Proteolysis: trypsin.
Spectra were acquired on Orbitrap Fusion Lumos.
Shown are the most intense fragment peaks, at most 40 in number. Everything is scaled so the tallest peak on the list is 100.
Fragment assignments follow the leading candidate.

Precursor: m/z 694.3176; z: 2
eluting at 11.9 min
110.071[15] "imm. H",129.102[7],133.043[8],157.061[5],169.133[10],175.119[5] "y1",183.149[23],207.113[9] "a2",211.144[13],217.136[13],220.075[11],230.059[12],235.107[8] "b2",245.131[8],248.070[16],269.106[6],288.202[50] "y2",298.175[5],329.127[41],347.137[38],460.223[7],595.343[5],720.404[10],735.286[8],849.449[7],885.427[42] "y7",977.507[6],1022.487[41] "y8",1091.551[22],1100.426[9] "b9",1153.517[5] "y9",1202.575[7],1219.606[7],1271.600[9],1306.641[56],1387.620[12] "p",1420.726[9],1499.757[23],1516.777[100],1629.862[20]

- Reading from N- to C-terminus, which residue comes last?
  Arginine (R).

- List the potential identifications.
  AYMHGFFMDIR (0.99)